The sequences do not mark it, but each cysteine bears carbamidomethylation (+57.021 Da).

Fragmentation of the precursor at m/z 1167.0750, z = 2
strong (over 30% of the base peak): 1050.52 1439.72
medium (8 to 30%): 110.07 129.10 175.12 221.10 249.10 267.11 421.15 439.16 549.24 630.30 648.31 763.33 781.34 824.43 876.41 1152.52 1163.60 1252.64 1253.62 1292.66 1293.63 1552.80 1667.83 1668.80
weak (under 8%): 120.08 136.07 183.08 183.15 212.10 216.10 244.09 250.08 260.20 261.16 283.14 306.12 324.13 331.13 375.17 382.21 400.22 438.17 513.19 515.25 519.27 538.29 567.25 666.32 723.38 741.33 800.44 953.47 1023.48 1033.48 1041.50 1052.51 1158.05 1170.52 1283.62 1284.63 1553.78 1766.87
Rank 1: EHGDKVDIFEIPETGQYTVR, probability 99%
Formula: C103H157N27O35
Calculated mass: 2332.1335 Da
Explained intensity: 71%
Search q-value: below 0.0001
Protein match: Fatty acid synthase subunit alpha (cel-1, V5IMT9)
Order not shown by the fragments: E1-H2, G15-Q16, Y17-V19
Fragment matches: y(1) = 175.12 | y(4) = 538.29 | y(6) = 723.38 | y(7) = 824.43 | y(8) = 953.47 | y(9) = 1050.52 | y(10) = 1163.60 | y(11) = 1292.66 | y(12) = 1439.72 | y(13) = 1552.80 | y(14) = 1667.83 | b(2) = 267.11 | b(3) = 324.13 | b(4) = 439.16 | b(5) = 567.25 | b(6) = 666.32 | b(7) = 781.34 | b(9) = 1041.50 | b(11) = 1283.62 | y(9)-NH3 = 1033.48 | b(2)-H2O = 249.10 | b(3)-H2O = 306.12 | b(4)-H2O = 421.15 | b(5)-H2O = 549.24 | b(6)-H2O = 648.31 | b(7)-H2O = 763.33 | b(8)-H2O = 876.41 | b(9)-H2O = 1023.48 | int GDKV = 400.22 | imm. H = 110.07 | imm. F = 120.08 | imm. Y = 136.07 | b(11) iso1 = 1284.63

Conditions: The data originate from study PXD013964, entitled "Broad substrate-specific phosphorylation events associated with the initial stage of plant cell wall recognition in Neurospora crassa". Species sampled: Neurospora crassa. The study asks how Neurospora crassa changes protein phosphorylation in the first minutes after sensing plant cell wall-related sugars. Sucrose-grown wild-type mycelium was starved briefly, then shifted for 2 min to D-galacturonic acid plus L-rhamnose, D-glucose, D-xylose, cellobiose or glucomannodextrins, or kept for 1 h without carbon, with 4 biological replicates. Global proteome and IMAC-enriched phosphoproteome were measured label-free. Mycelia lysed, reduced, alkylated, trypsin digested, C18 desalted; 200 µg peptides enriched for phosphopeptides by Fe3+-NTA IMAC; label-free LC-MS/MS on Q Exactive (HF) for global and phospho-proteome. Conditions of this sample: strain: FGSC 2489; genotype: wild type; medium: Vogel's salts, pre-grown on 2% sucrose; treatment: D-galacturonic acid + L-rhamnose; dose: 1 mM each; time: 2 minute. Proteins were digested with trypsin.